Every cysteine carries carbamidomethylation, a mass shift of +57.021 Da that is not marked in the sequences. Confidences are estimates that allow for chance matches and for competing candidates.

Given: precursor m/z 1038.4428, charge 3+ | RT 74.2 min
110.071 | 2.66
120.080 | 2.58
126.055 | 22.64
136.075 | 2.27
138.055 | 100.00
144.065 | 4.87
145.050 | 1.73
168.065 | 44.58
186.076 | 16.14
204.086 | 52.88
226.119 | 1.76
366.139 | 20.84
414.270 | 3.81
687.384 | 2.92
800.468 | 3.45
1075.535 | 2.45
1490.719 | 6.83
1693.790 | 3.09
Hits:
  N(HexNAc4Hex5)STLCDLCIGPLK, probability 0.90
Modifications: an N-glycan of composition HexNAc4Hex5 on N1
Formula: C124H209N21O66S2
Calculated mass: 3112.3085 Da
Observed mass: 3112.307 Da
Stretches of unproven order: N1-L4, C5-D6, C8-I9, G10-K13
Assignments:
  138.055 HexNAc fragment oxonium
  204.086 HexNAc oxonium
  168.065 HexNAc-2H2O oxonium
  366.139 HexHexNAc oxonium
  186.076 HexNAc-H2O oxonium
  1490.719 Y0
  144.065 HexNAc fragment oxonium
  414.270 y4
  800.468 y7
  1693.790 Y1
  687.384 y6
  1075.535 y9

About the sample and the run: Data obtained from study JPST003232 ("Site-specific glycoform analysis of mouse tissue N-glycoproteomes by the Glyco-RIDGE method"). Species of origin: Mus musculus. The sample: material: spleen. Digestion enzyme: trypsin. Analysis was carried out on LTQ Orbitrap Velos.